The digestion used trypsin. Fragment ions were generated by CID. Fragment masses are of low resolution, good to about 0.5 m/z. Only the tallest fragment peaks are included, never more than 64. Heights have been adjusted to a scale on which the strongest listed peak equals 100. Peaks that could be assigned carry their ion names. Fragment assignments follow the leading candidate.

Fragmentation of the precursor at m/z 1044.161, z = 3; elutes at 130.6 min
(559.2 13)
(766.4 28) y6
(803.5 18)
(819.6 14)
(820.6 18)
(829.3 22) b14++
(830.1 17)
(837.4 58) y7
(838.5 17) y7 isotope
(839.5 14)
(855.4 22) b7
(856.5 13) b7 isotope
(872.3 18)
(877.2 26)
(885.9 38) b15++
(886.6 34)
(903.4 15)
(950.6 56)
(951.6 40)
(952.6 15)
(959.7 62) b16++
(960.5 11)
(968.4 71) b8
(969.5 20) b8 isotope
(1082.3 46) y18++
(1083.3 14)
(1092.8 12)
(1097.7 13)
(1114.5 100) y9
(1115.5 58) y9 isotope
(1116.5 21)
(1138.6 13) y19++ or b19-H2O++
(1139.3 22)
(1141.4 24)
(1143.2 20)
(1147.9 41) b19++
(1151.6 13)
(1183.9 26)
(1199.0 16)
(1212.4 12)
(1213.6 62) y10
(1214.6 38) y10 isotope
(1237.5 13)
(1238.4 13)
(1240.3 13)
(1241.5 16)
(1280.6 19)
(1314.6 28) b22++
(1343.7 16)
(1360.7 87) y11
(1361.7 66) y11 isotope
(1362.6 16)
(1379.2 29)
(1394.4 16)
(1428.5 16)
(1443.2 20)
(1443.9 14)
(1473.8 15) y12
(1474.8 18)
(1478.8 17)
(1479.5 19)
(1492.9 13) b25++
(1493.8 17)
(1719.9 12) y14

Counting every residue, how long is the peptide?
Its length is 26 residues.

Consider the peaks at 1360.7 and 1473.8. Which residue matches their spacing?
With a residue mass of 113.1, leucine or isoleucine (L/I) matches the gap of 113.1.

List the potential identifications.
ETPNRQELPAQFDMIFVNYADFEVEK
Conf.: almost certain